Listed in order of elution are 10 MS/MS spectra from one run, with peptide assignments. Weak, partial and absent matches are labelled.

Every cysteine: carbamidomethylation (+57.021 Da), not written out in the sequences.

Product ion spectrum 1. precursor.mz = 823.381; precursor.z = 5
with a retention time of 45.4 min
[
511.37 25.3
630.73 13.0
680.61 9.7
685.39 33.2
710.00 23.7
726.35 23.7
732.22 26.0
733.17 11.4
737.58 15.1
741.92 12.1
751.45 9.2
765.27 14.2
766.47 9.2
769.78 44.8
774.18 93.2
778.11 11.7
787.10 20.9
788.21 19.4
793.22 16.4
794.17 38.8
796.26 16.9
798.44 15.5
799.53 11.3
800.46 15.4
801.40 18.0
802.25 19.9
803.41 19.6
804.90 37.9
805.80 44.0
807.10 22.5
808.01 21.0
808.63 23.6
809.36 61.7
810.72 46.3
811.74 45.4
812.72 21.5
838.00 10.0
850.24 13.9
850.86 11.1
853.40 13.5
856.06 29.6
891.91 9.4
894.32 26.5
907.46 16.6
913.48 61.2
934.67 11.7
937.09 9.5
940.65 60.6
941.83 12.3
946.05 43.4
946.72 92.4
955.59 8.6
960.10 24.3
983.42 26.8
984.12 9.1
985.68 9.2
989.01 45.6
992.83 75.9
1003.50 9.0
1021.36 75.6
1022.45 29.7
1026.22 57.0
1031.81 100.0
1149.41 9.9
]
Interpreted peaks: 853.40 -> y8; 1021.36 -> y10 +PA; 1149.41 -> y11 +Q; 794.17 -> b22(3+); 913.48 -> b26(3+); 989.01 -> b28(3+) +VQ; 1031.81 -> b29(3+) +Q; 1022.45 -> y10 iso1
Ranking:
1. QAQQHHQDHAPGNAEDKTTVGESVNGVQQPASSQSDAMK: 90%
Chemical formula: C166H262N56O65S | Monoisotopic mass: 4111.8638 Da | Intensity explained: 21% | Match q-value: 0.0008 | Protein's organism: Saccharomyces cerevisiae

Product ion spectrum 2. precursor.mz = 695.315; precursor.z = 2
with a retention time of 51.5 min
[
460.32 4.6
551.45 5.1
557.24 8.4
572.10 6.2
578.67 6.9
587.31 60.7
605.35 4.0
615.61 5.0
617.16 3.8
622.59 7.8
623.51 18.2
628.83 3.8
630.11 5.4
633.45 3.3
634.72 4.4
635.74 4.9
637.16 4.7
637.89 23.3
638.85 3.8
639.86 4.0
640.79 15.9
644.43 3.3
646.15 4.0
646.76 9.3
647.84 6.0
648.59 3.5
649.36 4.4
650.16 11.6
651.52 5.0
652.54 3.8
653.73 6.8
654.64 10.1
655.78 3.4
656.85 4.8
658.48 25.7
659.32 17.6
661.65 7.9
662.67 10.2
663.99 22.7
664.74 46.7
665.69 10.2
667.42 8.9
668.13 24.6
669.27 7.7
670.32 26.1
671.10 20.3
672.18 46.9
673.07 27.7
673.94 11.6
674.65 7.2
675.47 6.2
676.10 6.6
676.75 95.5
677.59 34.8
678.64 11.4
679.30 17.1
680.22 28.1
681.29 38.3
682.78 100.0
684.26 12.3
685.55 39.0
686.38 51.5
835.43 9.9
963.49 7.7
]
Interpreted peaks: 557.24 -> y4; 672.18 -> y5 +D; 835.43 -> y6 +Y; 963.49 -> y7 +Q; 587.31 -> y9(2+) +PL; 637.89 -> y10(2+) +T; 686.38 -> precursor-H2O(2+)
Ranking:
1. DTPLQYDHMNR: 99%
Chemical formula: C58H88N18O20S | Monoisotopic mass: 1388.6143 Da | Intensity explained: 20% | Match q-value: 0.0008 | Protein's organism: Saccharomyces cerevisiae

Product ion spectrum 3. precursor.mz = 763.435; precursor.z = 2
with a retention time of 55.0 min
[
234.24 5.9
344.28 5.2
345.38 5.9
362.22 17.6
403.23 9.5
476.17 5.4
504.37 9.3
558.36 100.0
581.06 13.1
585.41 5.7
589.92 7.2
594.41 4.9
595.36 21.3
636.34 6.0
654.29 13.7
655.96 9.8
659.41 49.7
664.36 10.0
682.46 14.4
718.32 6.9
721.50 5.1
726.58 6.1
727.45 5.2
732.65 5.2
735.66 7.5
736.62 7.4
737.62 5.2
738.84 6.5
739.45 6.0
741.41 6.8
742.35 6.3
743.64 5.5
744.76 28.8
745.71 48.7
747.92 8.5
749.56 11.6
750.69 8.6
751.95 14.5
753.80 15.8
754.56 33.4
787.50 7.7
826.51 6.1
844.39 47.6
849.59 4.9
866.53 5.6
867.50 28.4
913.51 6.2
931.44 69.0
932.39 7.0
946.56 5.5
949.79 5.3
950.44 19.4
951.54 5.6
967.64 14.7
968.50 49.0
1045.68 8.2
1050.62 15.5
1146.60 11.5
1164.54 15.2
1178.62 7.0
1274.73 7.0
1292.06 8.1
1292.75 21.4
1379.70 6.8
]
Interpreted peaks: none
Ranking: no confident match

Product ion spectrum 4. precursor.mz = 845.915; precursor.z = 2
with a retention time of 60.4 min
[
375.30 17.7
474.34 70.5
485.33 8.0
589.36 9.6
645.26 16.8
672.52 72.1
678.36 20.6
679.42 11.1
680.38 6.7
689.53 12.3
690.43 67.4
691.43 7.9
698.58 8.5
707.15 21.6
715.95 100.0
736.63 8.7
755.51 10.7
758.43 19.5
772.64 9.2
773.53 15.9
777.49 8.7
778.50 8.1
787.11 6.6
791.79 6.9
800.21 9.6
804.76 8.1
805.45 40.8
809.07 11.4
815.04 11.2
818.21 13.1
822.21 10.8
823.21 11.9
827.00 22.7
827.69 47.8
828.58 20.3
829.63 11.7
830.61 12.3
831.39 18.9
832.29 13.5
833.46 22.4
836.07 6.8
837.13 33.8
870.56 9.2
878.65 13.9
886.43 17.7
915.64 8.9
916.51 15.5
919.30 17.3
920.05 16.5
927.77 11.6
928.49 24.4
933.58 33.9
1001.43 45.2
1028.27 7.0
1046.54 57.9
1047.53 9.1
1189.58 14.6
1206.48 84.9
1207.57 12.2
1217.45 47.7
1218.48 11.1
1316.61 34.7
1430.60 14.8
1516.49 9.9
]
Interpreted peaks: 375.30 -> y3 +SIR; 474.34 -> y4 +V; 589.36 -> y5 +D; 690.43 -> y6 +T; 805.45 -> y7 +D; 933.58 -> y8 +Q; 1046.54 -> y9 +L; 1206.48 -> y10 +C; 672.52 -> y11(2+) +H; 1430.60 -> y12 +S; 715.95 -> y12(2+); 772.64 -> y13(2+) +I; 485.33 -> b4; 645.26 -> b5 +C; 758.43 -> b6 +L; 886.43 -> b7 +Q; 1001.43 -> b8 +D; 1217.45 -> b10 +TD; 1316.61 -> b11 +V; 1189.58 -> y10-NH3 or a10; 837.13 -> precursor-H2O(2+); 691.43 -> y6 iso1; 1047.53 -> y9 iso1; 1207.57 -> y10 iso1; 1218.48 -> b10 iso1
Ranking:
1. FISHCLQDTDVSIR: 99%
Chemical formula: C72H115N21O24S | Monoisotopic mass: 1689.8145 Da | Intensity explained: 62% | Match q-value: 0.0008 | Protein's organism: Saccharomyces cerevisiae

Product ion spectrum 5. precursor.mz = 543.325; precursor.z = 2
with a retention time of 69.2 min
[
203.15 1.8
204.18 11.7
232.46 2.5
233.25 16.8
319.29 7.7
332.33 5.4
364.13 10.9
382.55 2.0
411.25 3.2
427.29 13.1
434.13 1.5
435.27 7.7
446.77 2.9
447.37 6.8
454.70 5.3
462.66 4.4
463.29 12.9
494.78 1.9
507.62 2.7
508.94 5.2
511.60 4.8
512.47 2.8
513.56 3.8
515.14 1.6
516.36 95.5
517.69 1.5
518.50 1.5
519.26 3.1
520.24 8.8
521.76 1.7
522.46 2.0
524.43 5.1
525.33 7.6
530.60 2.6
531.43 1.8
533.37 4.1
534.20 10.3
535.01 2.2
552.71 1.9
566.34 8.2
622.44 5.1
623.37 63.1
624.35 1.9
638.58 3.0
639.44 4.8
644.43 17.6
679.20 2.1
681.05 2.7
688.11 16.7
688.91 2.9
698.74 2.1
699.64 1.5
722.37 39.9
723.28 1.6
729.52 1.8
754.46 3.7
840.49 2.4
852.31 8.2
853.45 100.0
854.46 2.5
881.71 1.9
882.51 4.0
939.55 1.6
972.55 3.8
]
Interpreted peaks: 204.18 -> y2 +GK; 319.29 -> y3 +D; 447.37 -> y4 +K; 639.44 -> b7; 882.51 -> b9 +KD; 622.44 -> b7-NH3; 534.20 -> precursor-H2O(2+)
Ranking:
1. AIGRIAGKDGK: 90%
Chemical formula: C46H84N16O14 | Monoisotopic mass: 1084.6353 Da | Intensity explained: 8% | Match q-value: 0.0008 | Protein's organism: Saccharomyces cerevisiae

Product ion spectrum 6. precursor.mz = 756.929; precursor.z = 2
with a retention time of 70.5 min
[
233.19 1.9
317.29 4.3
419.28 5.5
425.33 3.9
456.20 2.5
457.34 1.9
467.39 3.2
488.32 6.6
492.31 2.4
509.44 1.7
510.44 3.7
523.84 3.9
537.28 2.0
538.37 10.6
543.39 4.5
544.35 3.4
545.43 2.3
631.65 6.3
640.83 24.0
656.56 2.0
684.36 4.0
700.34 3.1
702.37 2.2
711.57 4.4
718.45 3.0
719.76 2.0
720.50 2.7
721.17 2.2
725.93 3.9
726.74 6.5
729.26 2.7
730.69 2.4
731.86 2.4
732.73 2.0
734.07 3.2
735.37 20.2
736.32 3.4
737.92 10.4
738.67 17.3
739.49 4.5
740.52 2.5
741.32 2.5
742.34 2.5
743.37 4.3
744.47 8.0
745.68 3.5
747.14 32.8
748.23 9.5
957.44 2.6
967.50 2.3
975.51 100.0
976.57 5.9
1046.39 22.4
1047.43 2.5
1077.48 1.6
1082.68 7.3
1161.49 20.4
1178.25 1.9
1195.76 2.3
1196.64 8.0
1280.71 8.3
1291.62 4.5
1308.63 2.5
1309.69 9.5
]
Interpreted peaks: none
Ranking: no peptide assigned

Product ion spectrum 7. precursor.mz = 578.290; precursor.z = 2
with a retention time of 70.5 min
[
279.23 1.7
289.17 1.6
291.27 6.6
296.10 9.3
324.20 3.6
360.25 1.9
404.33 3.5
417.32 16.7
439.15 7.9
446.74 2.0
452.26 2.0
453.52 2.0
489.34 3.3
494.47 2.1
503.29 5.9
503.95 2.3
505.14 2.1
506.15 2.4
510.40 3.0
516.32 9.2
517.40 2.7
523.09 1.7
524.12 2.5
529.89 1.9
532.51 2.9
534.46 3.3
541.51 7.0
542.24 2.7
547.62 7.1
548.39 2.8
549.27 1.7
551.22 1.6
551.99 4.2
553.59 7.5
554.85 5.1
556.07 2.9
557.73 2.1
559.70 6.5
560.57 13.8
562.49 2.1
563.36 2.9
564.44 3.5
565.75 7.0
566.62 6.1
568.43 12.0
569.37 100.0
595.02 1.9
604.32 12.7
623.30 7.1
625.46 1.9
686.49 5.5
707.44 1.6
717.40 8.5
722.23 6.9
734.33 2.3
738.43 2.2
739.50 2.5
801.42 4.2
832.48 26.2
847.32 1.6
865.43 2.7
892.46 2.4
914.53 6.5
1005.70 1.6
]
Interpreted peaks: 291.27 -> y3 +GSK; 404.33 -> y4 +I; 604.32 -> y6 +SL; 717.40 -> y7 +L; 832.48 -> y8 +D; 324.20 -> b2 +CY; 439.15 -> b3 +D; 865.43 -> b7; 734.33 -> b6-H2O; 296.10 -> a2; 524.12 -> a4; 569.37 -> precursor-H2O(2+)
Ranking:
1. CYDLSLIGSK: 99%
Chemical formula: C50H82N12O17S | Monoisotopic mass: 1154.5642 Da | Intensity explained: 46% | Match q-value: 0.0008 | Protein's organism: Saccharomyces cerevisiae

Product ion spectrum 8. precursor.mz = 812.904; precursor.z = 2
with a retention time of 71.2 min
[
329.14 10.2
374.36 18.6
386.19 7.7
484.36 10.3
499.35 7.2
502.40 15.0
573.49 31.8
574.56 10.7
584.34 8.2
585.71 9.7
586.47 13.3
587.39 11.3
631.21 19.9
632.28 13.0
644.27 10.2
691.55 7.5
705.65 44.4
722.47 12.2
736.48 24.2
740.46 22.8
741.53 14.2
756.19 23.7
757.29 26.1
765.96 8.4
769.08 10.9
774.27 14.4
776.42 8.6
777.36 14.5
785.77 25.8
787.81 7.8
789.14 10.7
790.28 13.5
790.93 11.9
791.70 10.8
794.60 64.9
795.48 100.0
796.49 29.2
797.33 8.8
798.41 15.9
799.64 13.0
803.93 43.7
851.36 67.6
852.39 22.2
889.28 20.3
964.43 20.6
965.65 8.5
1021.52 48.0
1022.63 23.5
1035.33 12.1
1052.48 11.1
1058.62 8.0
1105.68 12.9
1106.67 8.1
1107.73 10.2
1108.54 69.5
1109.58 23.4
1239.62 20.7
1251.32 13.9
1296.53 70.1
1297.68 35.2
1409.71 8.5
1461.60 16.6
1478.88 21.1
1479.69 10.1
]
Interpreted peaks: 374.36 -> y3 +NIK; 502.40 -> y4 +Q; 573.49 -> y5 +A; 736.48 -> y6 +Y; 851.36 -> y7 +D; 964.43 -> y8 +I; 1021.52 -> y9 +G; 1108.54 -> y10 +S; 1239.62 -> y11 +M; 1296.53 -> y12 +G; 1409.71 -> y13 +I; 705.65 -> y13(2+); 329.14 -> b3 +NTI; 386.19 -> b4 +G; 774.27 -> b8; 889.28 -> b9 +D; 1052.48 -> b10 +Y; 1478.88 -> b14; 484.36 -> y4-H2O; 499.35 -> b5-H2O; 644.27 -> b7-NH3; 757.29 -> b8-NH3; 1461.60 -> b14-NH3; 756.19 -> y14(2+) or b8-H2O; 803.93 -> precursor-H2O(2+); 574.56 -> y5 iso1; 852.39 -> y7 iso1; 1022.63 -> y9 iso1; 1109.58 -> y10 iso1; 1297.68 -> y12 iso1; 1479.69 -> b14 iso1
Ranking:
1. NTIGMSGIDYAQNIK: 99%
Chemical formula: C69H113N19O24S | Monoisotopic mass: 1623.7927 Da | Intensity explained: 58% | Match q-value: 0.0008 | Protein's organism: Saccharomyces cerevisiae

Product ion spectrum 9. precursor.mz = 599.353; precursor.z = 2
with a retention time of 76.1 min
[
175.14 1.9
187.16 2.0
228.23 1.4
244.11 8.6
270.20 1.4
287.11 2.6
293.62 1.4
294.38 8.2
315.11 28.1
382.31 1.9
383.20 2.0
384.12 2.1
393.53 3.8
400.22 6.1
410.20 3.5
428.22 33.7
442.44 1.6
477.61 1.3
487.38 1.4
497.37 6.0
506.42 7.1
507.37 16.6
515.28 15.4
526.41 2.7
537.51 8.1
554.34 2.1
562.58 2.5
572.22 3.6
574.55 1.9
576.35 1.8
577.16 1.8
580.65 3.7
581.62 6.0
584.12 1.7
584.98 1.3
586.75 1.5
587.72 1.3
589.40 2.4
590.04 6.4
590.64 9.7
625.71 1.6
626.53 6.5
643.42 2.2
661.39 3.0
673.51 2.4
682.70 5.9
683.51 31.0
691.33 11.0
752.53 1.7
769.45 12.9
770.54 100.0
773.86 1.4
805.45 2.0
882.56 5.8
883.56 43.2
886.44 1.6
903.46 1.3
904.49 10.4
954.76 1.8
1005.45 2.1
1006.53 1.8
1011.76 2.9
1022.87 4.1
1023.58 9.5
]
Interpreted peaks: none
Ranking: unknown

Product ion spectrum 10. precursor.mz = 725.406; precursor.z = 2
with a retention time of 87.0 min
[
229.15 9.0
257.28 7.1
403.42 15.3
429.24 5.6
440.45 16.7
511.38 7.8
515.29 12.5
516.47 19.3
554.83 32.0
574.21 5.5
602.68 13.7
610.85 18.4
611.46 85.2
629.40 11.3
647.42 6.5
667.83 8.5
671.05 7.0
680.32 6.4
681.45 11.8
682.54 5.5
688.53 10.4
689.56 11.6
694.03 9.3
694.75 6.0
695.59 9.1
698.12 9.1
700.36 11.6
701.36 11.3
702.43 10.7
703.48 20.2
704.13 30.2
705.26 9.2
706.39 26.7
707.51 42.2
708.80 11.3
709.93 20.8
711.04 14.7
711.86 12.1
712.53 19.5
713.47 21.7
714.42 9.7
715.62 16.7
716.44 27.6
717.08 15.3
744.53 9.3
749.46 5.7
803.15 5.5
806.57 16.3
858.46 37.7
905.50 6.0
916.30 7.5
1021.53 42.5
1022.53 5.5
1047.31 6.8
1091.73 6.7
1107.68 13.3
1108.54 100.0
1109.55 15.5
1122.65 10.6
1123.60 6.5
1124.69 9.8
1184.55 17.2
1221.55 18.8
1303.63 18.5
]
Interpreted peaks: none
Ranking: not identified

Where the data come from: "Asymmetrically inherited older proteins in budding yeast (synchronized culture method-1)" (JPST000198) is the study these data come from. The sample was obtained from Saccharomyces cerevisiae. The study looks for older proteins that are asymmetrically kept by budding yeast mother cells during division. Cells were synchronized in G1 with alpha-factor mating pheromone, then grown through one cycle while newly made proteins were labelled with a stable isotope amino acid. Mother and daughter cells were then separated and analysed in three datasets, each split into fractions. The sample: material: daughter cells; treatment: alpha-factor synchronization; time: one cell cycle after G1 release; fraction: fraction 8. Enzymatic digestion was performed using trypsin. Run on LTQ Orbitrap. Low-resolution MS/MS; allow 0.5 m/z on fragment masses.